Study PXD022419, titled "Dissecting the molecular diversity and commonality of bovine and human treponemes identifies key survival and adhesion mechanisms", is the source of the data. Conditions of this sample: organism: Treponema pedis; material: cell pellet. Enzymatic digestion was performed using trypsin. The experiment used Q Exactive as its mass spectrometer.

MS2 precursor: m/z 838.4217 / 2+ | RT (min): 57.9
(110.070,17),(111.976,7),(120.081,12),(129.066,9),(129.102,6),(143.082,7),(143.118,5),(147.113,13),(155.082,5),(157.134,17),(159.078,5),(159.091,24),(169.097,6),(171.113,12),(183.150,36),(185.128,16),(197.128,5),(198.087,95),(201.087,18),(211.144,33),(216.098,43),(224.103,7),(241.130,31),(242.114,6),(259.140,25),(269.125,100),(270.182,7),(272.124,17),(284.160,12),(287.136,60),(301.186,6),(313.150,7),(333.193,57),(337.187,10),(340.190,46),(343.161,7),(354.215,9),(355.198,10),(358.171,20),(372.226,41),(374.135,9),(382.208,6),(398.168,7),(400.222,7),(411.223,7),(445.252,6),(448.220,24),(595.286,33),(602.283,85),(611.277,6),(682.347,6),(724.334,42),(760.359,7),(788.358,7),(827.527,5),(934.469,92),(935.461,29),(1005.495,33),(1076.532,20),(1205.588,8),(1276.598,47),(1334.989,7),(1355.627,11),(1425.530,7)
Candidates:
1) AGSAIAEAAPIEFDWK (secure, 99%)
Monoisotopic mass: 1674.8253 Da
Mass error: +2.1 ppm
Intensity explained: 73%
Source protein: 2-dehydro-3-deoxy-phosphogluconate aldolase (TPE_0516, S5ZKA0)
Neutral mass: 1674.829 Da
Order not shown by the fragments: A1-G2, E7-A9, P10-I11
Identified fragments: 147.11 [y1], 333.19 [y2], 448.22 [y3], 595.29 [y4], 724.33 [y5], 934.47 [y7], 1205.59 [y10], 129.07 [b2], 216.10 [b3], 287.14 [b4], 400.22 [b5], 129.10 [y1-H2O], 198.09 [b3-H2O], 269.13 [b4-H2O], 382.21 [b5-H2O], 259.14 [a4], 372.23 [a5], 143.08 [internal AA], 157.13 [internal AI-CO], 159.08 [internal SA], 169.10 [internal AP], 183.15 [internal PI-CO], 185.13 [internal AI], 201.09 [internal AE], 211.14 [internal PI], 272.12 [internal AEA], 340.19 [internal PIE], 343.16 [internal AEAA], 411.22 [internal APIE], 602.28 [internal PIEFD], 788.36 [internal PIEFDW], 120.08 [imm F], 159.09 [imm W]